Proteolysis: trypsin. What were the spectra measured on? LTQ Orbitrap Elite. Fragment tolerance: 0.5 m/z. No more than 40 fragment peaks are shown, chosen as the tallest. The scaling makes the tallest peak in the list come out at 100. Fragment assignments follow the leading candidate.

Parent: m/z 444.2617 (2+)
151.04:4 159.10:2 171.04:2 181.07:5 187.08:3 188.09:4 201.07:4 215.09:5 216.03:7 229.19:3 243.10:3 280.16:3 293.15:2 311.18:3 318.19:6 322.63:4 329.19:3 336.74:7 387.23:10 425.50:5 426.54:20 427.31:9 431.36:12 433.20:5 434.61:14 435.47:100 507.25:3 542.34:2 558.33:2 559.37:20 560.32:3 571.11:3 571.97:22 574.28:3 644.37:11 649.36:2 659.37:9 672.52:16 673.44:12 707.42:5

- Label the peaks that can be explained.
  181.07 -> y1 +R(+6), 318.19 -> y2 +H, 431.36 -> y3 +L, 559.37 -> y4 +Q, 280.16 -> y4^2+, 672.52 -> y5 +L, 336.74 -> y5^2+, 387.23 -> y6^2+ +T, 216.03 -> b2 +NT, 329.19 -> b3 +L, 707.42 -> b6 +QLH, 311.18 -> b3-H2O, 188.09 -> a2, 435.47 -> prec-H2O^2+, 560.32 -> y4 M+1

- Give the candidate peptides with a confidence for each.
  {"NTLQLHR(+6)": "secure, 99%"}

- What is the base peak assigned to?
  The signal at m/z 435.47 corresponds to prec-H2O^2+, namely the whole peptide after loss of water.